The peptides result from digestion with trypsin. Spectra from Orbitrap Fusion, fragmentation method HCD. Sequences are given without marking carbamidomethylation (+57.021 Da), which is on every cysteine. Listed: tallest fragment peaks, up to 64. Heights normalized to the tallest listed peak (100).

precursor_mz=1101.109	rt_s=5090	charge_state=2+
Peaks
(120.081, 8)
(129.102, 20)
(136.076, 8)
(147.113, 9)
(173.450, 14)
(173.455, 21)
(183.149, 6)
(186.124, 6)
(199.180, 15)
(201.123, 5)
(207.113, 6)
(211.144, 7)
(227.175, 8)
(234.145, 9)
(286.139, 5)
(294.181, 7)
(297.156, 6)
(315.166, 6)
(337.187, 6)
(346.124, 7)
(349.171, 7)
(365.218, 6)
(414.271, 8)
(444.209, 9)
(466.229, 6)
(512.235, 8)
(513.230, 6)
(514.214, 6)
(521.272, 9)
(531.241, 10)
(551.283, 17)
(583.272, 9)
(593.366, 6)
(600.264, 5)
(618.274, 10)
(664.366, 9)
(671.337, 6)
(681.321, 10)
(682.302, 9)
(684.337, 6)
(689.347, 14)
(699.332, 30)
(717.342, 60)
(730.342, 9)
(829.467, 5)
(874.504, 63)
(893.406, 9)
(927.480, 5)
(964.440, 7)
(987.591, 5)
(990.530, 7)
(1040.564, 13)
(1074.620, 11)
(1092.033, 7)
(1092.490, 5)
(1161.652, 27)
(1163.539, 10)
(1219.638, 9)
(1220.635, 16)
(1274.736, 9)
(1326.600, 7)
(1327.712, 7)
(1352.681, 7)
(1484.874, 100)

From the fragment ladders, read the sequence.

Converting the precursor at m/z 1101.109 (2+) to neutral mass gives 2200.203 Da.

We read the y series from the C-terminus, starting from water plus a proton (19.018):
y1 147.113: +128.095 = K
y2 294.181: +147.068 = F
y3 365.218: +71.037 = A
y? 551.283: +186.065 = possibly W, or A + D, or E + G (order not shown)
y? 664.366: +113.083 = L/I
y? 874.504: +210.138 = possibly L/I + P (order not shown)
y? 987.591: +113.087 = L/I
y? 1074.620: +87.029 = S
y? 1161.652: +87.032 = S
y? 1274.736: +113.084 = L/I
y? 1484.874: +210.138 = possibly L/I + P (order not shown)
MH+ - last y ion: 716.34 = a stretch that the mass alone does not identify

b-ion ladder, read starting at the N-terminus, from a single proton (1.007):
b2 186.124: +185.117 = possibly G + K (order not shown)
b3 315.166: +129.042 = E
b4 444.209: +129.043 = E
b5 531.241: +87.032 = S
b6 618.274: +87.033 = S
b7 717.342: +99.068 = V
b9 927.480: +210.138 = possibly L/I + P (order not shown)
b10 1040.564: +113.084 = L/I
b? 1327.712: +287.148 = possibly M + R (order not shown)

Partial sequence: [gap 185.117]EESSV[gap 210.138]LSSL[gap 210.138]L[gap 186.065]AFK. Leu and Ile weigh the same, so both are written L.

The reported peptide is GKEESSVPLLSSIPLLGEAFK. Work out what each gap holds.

GK weighs 185.116, for the gap of 185.117.
PL weighs 210.137, for the gap of 210.138.
PL weighs 210.137, for the gap of 210.138.
GE weighs 186.064, for the gap of 186.065.
Peptide mass: 2200.199 Da (calculated).

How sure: 99%
Assigned peaks:
1484.874: y14+
874.504: y8+
717.342: b7+
699.332: b7-H2O+
1161.652: y11+
129.102: y1-H2O+
551.283: y5+
199.180: LL-CO internal
689.347: a7+
1040.564: b10+
1074.620: y10+
618.274: b6+
531.241: b5+
147.113: y1+
664.366: y6+
1274.736: y12+
444.209: b4+
227.175: LL internal
120.081: imm F
346.124: EES internal
211.144: PL internal
1327.712: b13+
294.181: y2+
315.166: b3+
186.124: b2+
365.218: y3+
183.149: PL-CO internal
297.156: b3-H2O+
513.230: b5-H2O+
514.214: b5-NH3+
201.123: LS internal
987.591: y9+
600.264: b6-H2O+
927.480: b9+